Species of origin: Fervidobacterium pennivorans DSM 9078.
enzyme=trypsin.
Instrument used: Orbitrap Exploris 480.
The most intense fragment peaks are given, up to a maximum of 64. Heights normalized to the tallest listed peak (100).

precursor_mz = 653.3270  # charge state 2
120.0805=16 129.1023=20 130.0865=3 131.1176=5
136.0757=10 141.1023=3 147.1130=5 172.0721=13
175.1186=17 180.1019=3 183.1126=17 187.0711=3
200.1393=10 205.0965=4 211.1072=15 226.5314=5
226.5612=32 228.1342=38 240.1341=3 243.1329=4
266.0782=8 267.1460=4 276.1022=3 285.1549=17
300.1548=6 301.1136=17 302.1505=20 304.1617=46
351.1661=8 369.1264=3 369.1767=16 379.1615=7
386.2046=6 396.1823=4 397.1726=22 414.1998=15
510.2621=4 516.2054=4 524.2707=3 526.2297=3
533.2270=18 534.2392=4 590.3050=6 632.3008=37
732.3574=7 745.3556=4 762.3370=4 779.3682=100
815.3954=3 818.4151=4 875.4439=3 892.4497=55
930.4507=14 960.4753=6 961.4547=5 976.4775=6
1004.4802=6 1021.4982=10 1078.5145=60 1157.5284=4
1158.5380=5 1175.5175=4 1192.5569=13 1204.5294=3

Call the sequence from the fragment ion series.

Since the precursor at m/z 653.3270 has charge 2+, its neutral mass is 1304.639 Da.

y ladder, starting at 19.018 for water plus a proton, read from the C-terminus:
y1 175.1186: +156.1008 = R
y2 304.1617: +129.0431 = E
y4 533.2270: +229.0653 = a gap that could be D + N
y5 632.3008: +99.0738 = V
y6 779.3682: +147.0674 = F
y7 892.4497: +113.0815 = L/I
y8 1021.4982: +129.0485 = E
y9 1078.5145: +57.0163 = G
y10 1192.5569: +114.0424 = N
Gap between the last y ion and the whole peptide (MH+): 113.09 = L/I

b ions read from the N-terminal end; the starting point is a proton (1.007):
b2 228.1342: +227.1269 = a gap that could be A + R, or L/I + N, or Q + V
b3 285.1549: +57.0207 = G
b4 414.1998: +129.0449 = E

So far the sequence reads LNGELFV[229.0653]ER, with masses in place of the unread parts. L stands for leucine or isoleucine, which have the same mass.

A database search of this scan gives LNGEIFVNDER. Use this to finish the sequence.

ND weighs 229.070, for the gap of 229.0653.
Peptide mass: 1304.636 Da (calculated).

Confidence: 99%
Assignments:
779.3682: y6
1078.5145: y9
892.4497: y7
304.1617: y2
228.1342: b2
632.3008: y5
397.1726: b4-NH3
533.2270: y4
175.1186: y1
285.1549: b3
301.1136: int NGE
120.0805: F immonium
414.1998: b4
211.1072: b2-NH3
1192.5569: y10
172.0721: int NG
1021.4982: y8
200.1393: a2
386.2046: a4
300.1548: int GEI
762.3370: y6-NH3
396.1823: b4-H2O
243.1329: int EI
516.2054: y4-NH3
267.1460: b3-H2O
187.0711: int GE